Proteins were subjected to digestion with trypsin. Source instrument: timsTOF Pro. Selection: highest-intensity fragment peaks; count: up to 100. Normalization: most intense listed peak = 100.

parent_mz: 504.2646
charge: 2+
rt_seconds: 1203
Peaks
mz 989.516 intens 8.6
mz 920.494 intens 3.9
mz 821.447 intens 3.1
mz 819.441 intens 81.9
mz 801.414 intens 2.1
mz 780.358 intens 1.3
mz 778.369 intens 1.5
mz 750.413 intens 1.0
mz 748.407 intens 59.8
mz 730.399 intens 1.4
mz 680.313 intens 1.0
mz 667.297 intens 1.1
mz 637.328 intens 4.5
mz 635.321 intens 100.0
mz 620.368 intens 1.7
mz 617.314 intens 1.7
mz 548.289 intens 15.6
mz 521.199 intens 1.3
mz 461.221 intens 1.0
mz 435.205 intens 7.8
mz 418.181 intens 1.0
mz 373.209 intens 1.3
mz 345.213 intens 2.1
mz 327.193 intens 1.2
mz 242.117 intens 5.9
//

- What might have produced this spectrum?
  * STAISLMER (99%)

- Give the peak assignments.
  {"b3-H2O+": 242.12, "a4+": 345.21, "b4+": 373.21, "y3-NH3+": 418.18, "y3+": 435.21, "y4+": 548.29, "y5-H2O+": 617.31, "y5+": 635.32, "y6-H2O+": 730.40, "y6+": 748.41, "y7+": 819.44, "y8+": 920.49}

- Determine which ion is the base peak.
  m/z 635.321, ion y5+, the last 5 residues (SLMER), charge 1+.

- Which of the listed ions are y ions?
  y3, y4, y5, y6, y7 and y8.

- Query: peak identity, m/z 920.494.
  m/z 920.494 represents y8+, namely the last 8 residues (TAISLMER), charge 1+.

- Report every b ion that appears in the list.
  b4.